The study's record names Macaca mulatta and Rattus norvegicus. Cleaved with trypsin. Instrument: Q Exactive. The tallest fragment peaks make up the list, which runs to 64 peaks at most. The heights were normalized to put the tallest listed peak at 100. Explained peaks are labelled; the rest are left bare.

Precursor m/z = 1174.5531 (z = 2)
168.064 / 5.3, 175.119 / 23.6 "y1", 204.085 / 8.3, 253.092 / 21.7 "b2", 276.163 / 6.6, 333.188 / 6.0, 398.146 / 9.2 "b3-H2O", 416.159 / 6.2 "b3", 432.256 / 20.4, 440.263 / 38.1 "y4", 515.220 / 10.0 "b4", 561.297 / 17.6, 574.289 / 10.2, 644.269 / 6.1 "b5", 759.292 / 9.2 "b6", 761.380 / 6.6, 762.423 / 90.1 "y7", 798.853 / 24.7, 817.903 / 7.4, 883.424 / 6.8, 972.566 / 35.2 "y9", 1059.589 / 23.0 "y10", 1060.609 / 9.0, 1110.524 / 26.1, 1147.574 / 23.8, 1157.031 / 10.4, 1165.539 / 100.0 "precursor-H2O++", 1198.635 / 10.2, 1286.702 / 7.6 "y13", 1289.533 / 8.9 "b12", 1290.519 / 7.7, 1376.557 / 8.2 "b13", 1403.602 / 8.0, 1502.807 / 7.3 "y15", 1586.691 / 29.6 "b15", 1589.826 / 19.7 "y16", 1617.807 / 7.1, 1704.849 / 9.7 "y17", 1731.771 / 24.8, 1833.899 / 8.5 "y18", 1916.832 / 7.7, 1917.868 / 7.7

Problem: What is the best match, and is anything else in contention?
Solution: HDYVEDSSEGGLSPLPPQPPAR
Reliability: 90%

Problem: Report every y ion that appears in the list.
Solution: y1, y4, y7, y9, y10, y13, y15, y16, y17 and y18.

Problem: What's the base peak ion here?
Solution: m/z 1165.539 represents precursor-H2O++, namely the whole peptide after loss of water.

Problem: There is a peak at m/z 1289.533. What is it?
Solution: Peak m/z 1289.533 -> b12: the first 12 residues (HDYVEDSSEGGL), charge 1+.